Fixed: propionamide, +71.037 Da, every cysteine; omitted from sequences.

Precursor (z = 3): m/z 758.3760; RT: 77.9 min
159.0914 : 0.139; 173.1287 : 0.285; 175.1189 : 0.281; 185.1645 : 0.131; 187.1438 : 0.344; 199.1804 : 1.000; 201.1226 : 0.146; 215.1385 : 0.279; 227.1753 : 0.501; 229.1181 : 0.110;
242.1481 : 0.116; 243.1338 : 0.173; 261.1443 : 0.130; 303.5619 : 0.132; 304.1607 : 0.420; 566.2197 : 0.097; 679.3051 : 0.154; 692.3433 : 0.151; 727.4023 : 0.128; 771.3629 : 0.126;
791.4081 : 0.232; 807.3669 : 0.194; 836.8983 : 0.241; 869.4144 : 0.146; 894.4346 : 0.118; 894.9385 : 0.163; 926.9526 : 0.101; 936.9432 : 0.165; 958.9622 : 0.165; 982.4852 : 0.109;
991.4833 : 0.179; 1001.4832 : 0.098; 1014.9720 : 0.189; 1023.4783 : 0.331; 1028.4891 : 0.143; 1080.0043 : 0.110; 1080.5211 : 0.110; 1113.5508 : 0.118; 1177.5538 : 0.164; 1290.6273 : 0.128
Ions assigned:
175.12 → y1
304.16 → y2
566.22 → y4
679.31 → y5
807.37 → y6
1177.55 → y9
1290.63 → y10
771.36 → y12(2+)
894.43 → y14(2+)
958.96 → y15(2+)
1023.48 → y16(2+)
1080.00 → y17(2+)
227.18 → b2
982.49 → b8
1113.55 → y9-CH4SO
926.95 → y15-CH4SO(2+)
991.48 → y16-CH4SO(2+)
1014.97 → y16-NH3(2+)
199.18 → a2
215.14 → LE-CO internal
242.15 → IQ internal
243.13 → LE internal
894.94 → y14(2+) iso1
First choice: LLEEFVNHIQELQIM(ox)DER selected as M+1 - very likely, 85%
Modifications: oxidation on M15
Taxon: Bos taurus

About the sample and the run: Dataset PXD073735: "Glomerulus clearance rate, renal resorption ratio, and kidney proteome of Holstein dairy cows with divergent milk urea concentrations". This sample is of Bos taurus origin. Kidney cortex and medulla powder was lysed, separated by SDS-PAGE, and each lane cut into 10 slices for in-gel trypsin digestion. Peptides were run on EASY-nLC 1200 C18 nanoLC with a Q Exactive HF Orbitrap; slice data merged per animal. Experimental condition: strain: German Holstein; material: kidney cortex and medulla; medium: total mixed ration, 15% crude protein. The enzyme used for digestion was trypsin. Instrument: Q Exactive HF.